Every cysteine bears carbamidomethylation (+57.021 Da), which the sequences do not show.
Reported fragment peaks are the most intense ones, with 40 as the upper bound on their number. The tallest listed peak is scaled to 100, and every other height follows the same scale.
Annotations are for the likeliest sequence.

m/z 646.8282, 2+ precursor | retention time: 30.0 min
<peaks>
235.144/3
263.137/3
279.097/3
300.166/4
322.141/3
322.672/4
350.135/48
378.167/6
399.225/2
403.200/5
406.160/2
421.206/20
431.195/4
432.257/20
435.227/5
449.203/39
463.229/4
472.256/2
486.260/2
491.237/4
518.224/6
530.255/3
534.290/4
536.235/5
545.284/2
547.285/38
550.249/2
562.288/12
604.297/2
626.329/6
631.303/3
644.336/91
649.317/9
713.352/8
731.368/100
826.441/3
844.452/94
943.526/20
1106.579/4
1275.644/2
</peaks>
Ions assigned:
* 432.26 = y4+
* 547.29 = y5+ +N(+0.98)
* 644.34 = y6+ +P
* 322.67 = y6++
* 731.37 = y7+ +S
* 844.45 = y8+ +I
* 943.53 = y9+ +V
* 1106.58 = y10+ +Y
* 350.14 = b3+ +ADY
* 449.20 = b4+ +V
* 562.29 = b5+ +I
* 649.32 = b6+ +S
* 530.26 = y5-NH3+
* 626.33 = y6-H2O+
* 713.35 = y7-H2O+
* 826.44 = y8-H2O+
* 545.28 = y10-NH3++
* 431.20 = b4-H2O+
* 631.30 = b6-H2O+
* 322.14 = a3+
* 421.21 = a4+
* 534.29 = a5+
* 235.14 = internal-YV-CO
* 263.14 = internal-YV
* 279.10 = internal-DY
* 378.17 = internal-DYV
Candidates, best first: {"ADYVISPN(+0.98)GISR": 0.98}
Modified residues: deamidation on N8 | Elemental formula: C56H89N15O20 | Bonds covered: 7 of 11 | Protein match: Starch-binding associating with outer membrane (SAMN05444388_11738, A0A1M5VFK1) | Order not fixed by the main ion series: A1-D2, G9-R12

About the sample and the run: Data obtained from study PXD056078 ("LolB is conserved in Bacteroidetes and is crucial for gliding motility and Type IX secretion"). The analysed material came from Flavobacterium johnsoniae. Proteins were digested with trypsin. For these measurements the instrument was timsTOF Pro.